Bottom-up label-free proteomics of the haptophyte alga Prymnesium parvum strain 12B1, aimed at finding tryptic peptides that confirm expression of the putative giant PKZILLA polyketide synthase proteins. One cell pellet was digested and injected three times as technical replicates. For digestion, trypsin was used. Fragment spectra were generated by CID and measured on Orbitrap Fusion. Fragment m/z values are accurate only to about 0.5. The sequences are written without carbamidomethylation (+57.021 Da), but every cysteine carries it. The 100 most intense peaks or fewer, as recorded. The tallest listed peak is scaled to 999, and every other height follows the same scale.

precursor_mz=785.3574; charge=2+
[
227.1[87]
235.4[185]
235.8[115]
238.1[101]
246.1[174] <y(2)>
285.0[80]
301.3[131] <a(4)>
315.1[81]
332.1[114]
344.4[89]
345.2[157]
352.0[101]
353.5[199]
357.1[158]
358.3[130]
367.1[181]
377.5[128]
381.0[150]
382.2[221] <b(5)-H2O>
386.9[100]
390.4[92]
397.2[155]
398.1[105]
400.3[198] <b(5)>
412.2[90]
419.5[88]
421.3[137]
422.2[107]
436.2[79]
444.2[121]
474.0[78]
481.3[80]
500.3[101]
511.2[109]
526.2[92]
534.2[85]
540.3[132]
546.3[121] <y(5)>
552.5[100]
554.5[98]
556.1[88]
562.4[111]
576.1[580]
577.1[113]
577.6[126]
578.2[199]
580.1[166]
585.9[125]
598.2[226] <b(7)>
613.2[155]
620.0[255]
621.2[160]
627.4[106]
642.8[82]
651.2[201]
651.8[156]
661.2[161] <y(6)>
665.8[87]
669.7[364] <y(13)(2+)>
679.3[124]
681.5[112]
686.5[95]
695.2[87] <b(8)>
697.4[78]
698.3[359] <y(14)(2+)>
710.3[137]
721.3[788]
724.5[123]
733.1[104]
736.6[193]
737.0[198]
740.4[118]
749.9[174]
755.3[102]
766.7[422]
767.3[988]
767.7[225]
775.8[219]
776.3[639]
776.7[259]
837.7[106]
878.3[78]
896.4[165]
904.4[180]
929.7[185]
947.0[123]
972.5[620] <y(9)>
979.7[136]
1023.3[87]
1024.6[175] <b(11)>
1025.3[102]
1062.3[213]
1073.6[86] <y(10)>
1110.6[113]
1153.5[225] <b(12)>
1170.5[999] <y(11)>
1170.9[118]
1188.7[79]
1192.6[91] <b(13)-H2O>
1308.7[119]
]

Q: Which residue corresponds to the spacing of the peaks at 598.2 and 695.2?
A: The gap comes to 97.0. The residue that fits is proline (P), residue mass 97.1.

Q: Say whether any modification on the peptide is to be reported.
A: Negative.

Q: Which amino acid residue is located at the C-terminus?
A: Residue: arginine (R).

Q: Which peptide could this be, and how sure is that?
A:
1. SSGPAPTPVDDEGNAR	99%

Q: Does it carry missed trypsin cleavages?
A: None were missed.

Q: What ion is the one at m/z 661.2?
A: m/z 661.2: y(6), the last 6 residues (DEGNAR), charge 1+.

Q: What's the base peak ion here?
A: The peak at m/z 1170.5 comes from y(11), that is, the last 11 residues (PTPVDDEGNAR), charge 1+.

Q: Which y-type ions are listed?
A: y2, y5, y6, y9, y10, y11, y13 and y14.